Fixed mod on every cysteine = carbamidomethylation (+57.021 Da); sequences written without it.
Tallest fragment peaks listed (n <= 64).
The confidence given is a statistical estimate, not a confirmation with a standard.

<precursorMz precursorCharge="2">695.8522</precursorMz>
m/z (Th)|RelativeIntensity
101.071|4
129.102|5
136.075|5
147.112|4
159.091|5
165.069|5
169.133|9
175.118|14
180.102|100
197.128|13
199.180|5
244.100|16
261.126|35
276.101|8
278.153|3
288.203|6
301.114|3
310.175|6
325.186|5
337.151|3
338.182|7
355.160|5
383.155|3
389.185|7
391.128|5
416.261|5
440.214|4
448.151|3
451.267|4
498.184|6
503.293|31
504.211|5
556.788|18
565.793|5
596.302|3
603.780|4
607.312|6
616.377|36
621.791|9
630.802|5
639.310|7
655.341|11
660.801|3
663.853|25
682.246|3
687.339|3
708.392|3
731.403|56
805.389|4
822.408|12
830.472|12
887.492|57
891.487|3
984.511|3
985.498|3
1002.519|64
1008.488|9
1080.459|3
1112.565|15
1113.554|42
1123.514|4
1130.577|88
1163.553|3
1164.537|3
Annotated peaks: 101.07 is Imm-Q; 175.12 is y1; 197.13 is b2-CH4SO; 261.13 is b2; 276.10 is int(M(ox)Q); 288.20 is y2; 301.11 is int(QN(deam)G); 325.19 is b3-CH4SO; 389.19 is b3; 391.13 is int(M(ox)QN(deam)); 416.26 is y3; 440.21 is b4-CH4SO; 448.15 is int(M(ox)QN(deam)G); 503.29 is y4; 504.21 is b4; 556.79 is y10-H2O^2; 565.79 is y10^2; 596.30 is b6-CH4SO; 607.31 is y11-CH4SO^2; 616.38 is y5; 630.80 is y11-NH3^2; 639.31 is y11^2; 663.85 is parent-CH4SO^2; 687.34 is parent-NH3^2; 731.40 is y6; 830.47 is y7; 887.49 is y8; 984.51 is y9-H2O; 985.50 is y9-NH3; 1002.52 is y9; 1112.57 is y10-H2O; 1113.55 is y10-NH3; 1130.58 is y10
Top candidate: LM(ox)QN(deam)GVDISQIR - firm, 99%
Elemental formula: C57H99N17O21S
Monoisotopic mass: 1389.6922 Da
Mass error: -1.7 ppm
Intensity explained: 69%
Bonds covered: 11 of 11
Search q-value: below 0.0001
Observed mass: 1389.690 Da

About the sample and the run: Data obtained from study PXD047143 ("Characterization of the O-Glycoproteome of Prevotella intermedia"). Sample species: Prevotella intermedia ATCC 25611 = DSM 20706. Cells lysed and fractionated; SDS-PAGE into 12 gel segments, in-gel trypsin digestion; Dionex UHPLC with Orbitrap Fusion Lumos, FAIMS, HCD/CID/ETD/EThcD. Experimental condition: strain: ATCC 25611. Protease: trypsin. Instrument: Orbitrap Fusion Lumos.